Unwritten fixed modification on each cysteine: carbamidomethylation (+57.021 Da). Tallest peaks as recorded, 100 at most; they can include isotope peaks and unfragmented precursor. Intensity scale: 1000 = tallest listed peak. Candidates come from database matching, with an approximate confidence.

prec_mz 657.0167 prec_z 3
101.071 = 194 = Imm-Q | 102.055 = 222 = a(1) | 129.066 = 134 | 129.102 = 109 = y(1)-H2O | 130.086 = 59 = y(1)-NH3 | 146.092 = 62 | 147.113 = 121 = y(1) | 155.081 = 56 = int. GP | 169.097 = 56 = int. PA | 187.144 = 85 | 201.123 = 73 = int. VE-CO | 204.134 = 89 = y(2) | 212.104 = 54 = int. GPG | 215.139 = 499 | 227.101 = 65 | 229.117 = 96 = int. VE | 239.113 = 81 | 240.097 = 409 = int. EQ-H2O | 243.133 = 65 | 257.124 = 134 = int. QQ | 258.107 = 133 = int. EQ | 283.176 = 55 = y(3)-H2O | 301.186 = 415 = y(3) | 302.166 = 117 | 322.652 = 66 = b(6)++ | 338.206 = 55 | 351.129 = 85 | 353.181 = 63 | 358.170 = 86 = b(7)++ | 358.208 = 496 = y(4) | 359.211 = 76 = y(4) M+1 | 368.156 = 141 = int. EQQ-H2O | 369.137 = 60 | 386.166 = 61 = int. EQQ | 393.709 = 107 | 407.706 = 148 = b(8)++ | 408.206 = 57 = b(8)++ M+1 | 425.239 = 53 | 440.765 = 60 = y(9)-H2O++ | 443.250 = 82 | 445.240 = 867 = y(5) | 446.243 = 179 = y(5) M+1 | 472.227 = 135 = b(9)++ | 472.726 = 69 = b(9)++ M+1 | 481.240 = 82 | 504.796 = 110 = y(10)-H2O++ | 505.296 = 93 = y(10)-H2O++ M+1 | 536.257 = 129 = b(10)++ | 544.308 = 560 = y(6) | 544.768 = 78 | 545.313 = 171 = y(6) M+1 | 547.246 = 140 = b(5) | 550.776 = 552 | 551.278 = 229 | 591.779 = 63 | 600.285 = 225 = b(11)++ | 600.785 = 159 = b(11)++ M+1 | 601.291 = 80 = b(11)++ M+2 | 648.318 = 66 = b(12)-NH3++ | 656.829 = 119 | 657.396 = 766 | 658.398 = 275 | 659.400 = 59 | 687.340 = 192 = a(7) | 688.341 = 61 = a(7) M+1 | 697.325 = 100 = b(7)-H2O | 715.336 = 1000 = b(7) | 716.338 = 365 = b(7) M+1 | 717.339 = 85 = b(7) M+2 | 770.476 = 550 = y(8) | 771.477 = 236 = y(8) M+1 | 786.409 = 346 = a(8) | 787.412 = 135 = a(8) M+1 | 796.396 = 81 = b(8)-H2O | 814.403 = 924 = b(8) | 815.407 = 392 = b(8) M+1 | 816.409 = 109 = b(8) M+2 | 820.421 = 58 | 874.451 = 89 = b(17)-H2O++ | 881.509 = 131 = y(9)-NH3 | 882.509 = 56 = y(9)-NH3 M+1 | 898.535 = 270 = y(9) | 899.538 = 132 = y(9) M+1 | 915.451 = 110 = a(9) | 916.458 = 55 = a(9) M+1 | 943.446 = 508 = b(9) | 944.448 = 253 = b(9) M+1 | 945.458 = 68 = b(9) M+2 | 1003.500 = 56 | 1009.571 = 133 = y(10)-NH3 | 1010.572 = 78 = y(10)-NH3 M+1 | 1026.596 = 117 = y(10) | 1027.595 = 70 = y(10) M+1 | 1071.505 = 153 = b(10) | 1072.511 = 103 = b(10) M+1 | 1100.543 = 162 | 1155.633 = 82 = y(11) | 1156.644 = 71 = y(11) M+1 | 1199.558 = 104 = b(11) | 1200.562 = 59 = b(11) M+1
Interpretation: ESRSSPAVEQQLLVSGPGK (0.99)
Error: +0.3 ppm | Organism: Homo sapiens | Order not shown by the fragments: E1-S5

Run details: The specimen is from Homo sapiens. Sample conditions: method: Q Exactive, LC-MS/MS. The proteins were cleaved with trypsin. MS2 fragmentation method: HCD.